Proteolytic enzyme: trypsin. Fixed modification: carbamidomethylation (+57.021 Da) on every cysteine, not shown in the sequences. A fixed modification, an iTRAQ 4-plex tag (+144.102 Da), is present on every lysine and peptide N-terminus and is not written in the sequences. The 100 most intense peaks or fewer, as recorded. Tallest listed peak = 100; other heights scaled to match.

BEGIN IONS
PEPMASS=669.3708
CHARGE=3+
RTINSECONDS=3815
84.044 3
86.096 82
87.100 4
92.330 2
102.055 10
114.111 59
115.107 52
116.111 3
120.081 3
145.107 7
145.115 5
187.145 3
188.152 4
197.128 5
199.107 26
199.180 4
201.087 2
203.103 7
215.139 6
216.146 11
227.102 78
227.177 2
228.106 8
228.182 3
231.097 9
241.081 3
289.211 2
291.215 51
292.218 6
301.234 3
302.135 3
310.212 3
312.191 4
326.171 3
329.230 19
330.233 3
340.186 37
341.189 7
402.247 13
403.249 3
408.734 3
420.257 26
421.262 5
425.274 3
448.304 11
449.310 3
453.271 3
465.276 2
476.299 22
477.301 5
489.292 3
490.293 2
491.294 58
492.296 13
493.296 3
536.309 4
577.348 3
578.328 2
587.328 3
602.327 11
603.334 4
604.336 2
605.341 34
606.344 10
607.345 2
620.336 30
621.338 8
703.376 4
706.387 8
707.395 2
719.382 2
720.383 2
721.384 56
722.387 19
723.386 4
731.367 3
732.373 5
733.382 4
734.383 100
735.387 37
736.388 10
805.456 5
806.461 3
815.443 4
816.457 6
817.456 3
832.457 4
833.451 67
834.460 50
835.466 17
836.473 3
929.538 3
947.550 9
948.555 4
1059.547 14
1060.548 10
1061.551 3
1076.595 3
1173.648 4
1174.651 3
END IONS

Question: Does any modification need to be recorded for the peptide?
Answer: No modifications to list.

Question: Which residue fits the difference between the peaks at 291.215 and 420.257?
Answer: They sit 129.042 apart, and that matches glutamate (E) (residue mass 129.043).

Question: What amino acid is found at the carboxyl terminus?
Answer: It is lysine (K).

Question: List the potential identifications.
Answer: ALFEEVPELLTEAEK
ID confidence: 0.99

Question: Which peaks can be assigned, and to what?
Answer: [(84.044, "imm(E-H2O)"), (86.096, "imm(L/I)"), (87.100, "imm(L/I) isotope"), (102.055, "imm(E)"), (114.111, "tag reporter"), (115.107, "tag reporter"), (116.111, "tag reporter"), (120.081, "imm(F)"), (187.145, "internal-LT-CO"), (188.152, "a1"), (197.128, "internal-VP"), (199.107, "internal-PE-CO"), (199.180, "internal-LL-CO"), (201.087, "internal-EA"), (203.103, "internal-TE-CO"), (215.139, "internal-LT"), (216.146, "b1"), (227.102, "internal-PE"), (227.177, "internal-LL"), (228.106, "internal-PE isotope"), (231.097, "internal-TE"), (291.215, "y1"), (292.218, "y1 isotope"), (301.234, "a2"), (302.135, "internal-TEA"), (326.171, "internal-EVP"), (329.230, "b2"), (330.233, "b2 isotope"), (340.186, "internal-PEL"), (341.189, "internal-PEL isotope"), (402.247, "y2-H2O"), (403.249, "y2-H2O isotope"), (408.734, "y6-H2O^2+"), (420.257, "y2"), (421.262, "y2 isotope"), (448.304, "a3"), (449.310, "a3 isotope"), (453.271, "internal-PELL"), (465.276, "y7-H2O^2+"), (476.299, "b3"), (477.301, "b3 isotope"), (491.294, "y3"), (492.296, "y3 isotope"), (493.296, "y3 2nd isotope"), (577.348, "a4"), (578.328, "y9-H2O^2+"), (587.328, "y9^2+"), (602.327, "y4-H2O"), (603.334, "y4-H2O isotope"), (604.336, "y4-H2O 2nd isotope"), (605.341, "b4"), (606.344, "b4 isotope"), (607.345, "b4 2nd isotope"), (620.336, "y4"), (621.338, "y4 isotope"), (703.376, "y5-H2O"), (706.387, "a5"), (707.395, "a5 isotope"), (721.384, "y5"), (722.387, "y5 isotope"), (723.386, "y5 2nd isotope"), (734.383, "b5"), (735.387, "b5 isotope"), (736.388, "b5 2nd isotope"), (805.456, "a6"), (806.461, "a6 isotope"), (815.443, "b6-H2O"), (816.457, "y6-H2O"), (817.456, "y6-H2O isotope"), (833.451, "b6"), (834.460, "b6 isotope"), (835.466, "b6 2nd isotope"), (836.473, "b6 3rd isotope"), (929.538, "y7-H2O"), (947.550, "y7"), (948.555, "y7 isotope"), (1059.547, "b8"), (1060.548, "b8 isotope"), (1061.551, "b8 2nd isotope"), (1076.595, "y8"), (1173.648, "y9"), (1174.651, "y9 isotope")]